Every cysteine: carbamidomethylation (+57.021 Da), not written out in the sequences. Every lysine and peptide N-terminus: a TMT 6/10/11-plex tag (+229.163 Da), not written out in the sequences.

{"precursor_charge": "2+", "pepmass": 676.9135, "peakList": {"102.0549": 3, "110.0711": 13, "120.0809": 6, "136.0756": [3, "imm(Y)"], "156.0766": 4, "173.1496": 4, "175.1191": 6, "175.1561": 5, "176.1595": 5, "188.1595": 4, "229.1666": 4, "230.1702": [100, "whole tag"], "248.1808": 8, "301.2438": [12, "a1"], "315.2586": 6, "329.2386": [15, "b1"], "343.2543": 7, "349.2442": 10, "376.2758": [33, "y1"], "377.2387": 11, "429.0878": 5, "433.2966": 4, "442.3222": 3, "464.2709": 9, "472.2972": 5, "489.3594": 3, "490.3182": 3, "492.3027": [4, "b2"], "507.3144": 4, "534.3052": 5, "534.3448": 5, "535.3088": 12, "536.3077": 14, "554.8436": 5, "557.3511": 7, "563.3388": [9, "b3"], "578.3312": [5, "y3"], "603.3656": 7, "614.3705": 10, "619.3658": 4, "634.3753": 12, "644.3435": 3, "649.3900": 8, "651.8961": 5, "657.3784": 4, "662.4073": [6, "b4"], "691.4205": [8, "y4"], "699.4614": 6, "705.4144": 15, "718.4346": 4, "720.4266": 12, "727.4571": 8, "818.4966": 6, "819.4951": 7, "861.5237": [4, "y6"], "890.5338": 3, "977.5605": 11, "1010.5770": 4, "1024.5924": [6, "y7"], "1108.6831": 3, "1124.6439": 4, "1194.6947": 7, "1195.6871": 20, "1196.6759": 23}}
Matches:
#1 VYAVLSDK: confident, 98%
Modified residues: only the fixed ones
Theoretical neutral mass: 1351.8117 Da
Mass error: +0.6 ppm
Cleavages seen: 6 of 7
Species: Rattus norvegicus

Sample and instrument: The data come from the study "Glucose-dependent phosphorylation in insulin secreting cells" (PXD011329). Sample species: Rattus norvegicus. Sample conditions: strain: INS-1E; material: cell lysate; medium: Krebs-Ringer bicarbonate HEPES buffer; multiplexed conditions: high glucose 16.7 mM and low glucose 2.5 mM at 5, 30 and 60 min. Digestion was done with trypsin. Which instrument? LTQ Orbitrap Elite.